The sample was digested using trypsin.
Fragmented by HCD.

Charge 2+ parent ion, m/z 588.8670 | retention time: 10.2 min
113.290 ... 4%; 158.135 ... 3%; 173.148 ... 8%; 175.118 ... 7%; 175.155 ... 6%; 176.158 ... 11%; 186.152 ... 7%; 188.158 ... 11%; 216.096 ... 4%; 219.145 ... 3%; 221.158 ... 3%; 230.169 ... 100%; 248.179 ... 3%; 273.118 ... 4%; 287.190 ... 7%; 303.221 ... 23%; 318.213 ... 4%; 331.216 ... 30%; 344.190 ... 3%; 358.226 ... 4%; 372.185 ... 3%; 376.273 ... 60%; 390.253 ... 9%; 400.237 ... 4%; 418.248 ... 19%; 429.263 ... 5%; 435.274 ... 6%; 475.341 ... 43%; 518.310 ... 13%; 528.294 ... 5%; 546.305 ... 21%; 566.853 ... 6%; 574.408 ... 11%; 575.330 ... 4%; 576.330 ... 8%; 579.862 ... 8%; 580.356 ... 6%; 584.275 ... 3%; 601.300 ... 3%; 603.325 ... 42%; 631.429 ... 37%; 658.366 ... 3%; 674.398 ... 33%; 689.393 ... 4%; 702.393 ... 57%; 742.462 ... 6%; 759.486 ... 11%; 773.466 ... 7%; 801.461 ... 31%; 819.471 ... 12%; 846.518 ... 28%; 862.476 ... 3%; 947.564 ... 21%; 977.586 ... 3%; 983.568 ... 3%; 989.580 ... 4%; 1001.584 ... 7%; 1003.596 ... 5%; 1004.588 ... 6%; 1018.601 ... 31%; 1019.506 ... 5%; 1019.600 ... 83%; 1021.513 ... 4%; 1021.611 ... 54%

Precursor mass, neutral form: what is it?
1175.719 Da. Working: subtract the proton mass 1.00728 from the m/z, then multiply by 2.

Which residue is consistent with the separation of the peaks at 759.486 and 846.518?
The residue mass of serine (S) is 87.032, which matches the gap of 87.032.

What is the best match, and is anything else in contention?
[TMT6plex]-TSQGVVK[TMT6plex]
Confidence: high, 99%
Other candidates: none

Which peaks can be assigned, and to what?
216.096 is int. SQ, 230.169 is cleaved tag, 273.118 is int. SQG, 303.221 is a1, 331.216 is b1, 372.185 is int. SQGV, 376.273 is y1, 390.253 is a2, 400.237 is b2-18, 418.248 is b2, 475.341 is y2, 518.310 is a3, 528.294 is b3-18, 546.305 is b3, 574.408 is y3, 575.330 is a4, 579.862 is p-18^2+, 580.356 is p-17^2+, 603.325 is b4, 631.429 is y4, 674.398 is a5, 702.393 is b5, 742.462 is y5-17, 759.486 is y5, 773.466 is a6, 801.461 is b6, 846.518 is y6

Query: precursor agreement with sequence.
-7.2 ppm, based on a calculated m/z of 588.8713.

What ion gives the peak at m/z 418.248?
m/z 418.248 is due to b2, that is, the first 2 residues (TS), charge 1+.

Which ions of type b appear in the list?
b1, b2, b3, b4, b5 and b6.